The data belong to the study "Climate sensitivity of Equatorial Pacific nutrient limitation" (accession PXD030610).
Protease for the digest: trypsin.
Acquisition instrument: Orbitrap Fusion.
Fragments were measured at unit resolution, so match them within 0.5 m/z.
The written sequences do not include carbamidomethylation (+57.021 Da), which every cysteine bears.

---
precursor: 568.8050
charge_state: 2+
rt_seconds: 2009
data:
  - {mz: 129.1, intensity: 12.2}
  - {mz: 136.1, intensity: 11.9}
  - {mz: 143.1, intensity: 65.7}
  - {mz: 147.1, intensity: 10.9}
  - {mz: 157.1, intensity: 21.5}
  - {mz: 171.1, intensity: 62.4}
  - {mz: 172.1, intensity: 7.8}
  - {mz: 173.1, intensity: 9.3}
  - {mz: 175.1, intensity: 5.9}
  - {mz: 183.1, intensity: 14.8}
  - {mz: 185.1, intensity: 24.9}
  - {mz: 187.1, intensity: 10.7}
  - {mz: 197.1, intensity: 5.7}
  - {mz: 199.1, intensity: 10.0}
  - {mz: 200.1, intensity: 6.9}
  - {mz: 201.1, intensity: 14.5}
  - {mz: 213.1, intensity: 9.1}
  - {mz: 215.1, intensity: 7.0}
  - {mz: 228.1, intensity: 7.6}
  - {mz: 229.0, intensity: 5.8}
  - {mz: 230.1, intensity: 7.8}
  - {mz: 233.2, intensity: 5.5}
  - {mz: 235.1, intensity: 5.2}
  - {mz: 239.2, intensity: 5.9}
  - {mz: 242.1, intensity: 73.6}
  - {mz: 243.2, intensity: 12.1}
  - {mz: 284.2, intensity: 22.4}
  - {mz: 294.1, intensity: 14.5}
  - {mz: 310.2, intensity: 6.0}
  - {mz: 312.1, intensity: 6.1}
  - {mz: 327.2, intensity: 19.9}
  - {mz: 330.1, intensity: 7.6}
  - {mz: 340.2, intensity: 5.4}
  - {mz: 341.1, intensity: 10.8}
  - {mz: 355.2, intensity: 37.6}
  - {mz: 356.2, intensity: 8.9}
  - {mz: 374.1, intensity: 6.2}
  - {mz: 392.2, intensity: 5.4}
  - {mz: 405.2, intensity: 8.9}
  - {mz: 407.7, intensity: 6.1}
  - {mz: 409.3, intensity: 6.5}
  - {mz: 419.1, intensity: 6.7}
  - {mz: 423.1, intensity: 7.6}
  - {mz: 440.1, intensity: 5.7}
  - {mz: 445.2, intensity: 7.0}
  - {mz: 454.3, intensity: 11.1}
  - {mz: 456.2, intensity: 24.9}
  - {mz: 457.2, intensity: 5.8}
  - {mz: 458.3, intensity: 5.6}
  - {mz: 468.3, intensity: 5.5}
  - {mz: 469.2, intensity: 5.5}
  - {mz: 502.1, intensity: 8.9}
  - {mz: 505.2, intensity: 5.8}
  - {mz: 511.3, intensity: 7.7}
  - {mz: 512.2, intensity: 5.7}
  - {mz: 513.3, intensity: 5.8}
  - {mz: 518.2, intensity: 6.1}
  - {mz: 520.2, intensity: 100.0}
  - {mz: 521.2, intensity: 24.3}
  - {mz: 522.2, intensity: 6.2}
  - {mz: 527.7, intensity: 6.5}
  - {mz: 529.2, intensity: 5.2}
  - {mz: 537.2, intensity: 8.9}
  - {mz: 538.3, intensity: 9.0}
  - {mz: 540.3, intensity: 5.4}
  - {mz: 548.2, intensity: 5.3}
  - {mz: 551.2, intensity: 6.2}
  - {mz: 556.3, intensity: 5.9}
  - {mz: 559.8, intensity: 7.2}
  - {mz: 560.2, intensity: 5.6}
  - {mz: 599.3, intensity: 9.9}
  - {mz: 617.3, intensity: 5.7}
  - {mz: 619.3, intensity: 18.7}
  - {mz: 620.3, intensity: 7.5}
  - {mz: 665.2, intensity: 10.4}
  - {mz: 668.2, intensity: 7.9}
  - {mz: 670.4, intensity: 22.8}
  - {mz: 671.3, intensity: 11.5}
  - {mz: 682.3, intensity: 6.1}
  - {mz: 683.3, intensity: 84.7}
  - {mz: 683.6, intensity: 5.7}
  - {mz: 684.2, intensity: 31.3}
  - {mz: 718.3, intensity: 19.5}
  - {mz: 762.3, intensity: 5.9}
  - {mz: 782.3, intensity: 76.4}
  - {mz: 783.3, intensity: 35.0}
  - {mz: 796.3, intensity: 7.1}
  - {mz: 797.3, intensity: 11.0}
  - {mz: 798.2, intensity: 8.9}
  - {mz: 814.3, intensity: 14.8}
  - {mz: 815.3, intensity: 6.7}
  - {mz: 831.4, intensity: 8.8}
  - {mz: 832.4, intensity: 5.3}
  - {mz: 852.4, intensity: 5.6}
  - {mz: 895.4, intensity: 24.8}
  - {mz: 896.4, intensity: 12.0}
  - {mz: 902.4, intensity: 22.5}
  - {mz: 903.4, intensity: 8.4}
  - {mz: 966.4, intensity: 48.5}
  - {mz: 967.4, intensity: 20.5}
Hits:
#1 AVALVYPEM(+15.99)K (99%)
Calculated mass: 1135.5947 Da; Error: +0.6 ppm; Share of listed intensity explained: 52%; Cleavages seen: 8 of 9; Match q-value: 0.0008; Precursor neutral mass: 1135.595 Da; Order taken from the database: A1-V2
Marked peaks: y1-H2O = 129.1 | Imm-Y = 136.1 | a2 = 143.1 | y1 = 147.1 | b2 = 171.1 | b3 = 242.1 | y2 = 294.1 | a4 = 327.2 | b4 = 355.2 | b4 iso1 = 356.2 | y3 = 423.1 | b5 = 454.3 | y4 = 520.2 | y4 iso1 = 521.2 | b6-H2O = 599.3 | b6 = 617.3 | y5 = 683.3 | y6 = 782.3 | y6 iso1 = 783.3 | y7 = 895.4 | y7 iso1 = 896.4 | y8 = 966.4 | y8 iso1 = 967.4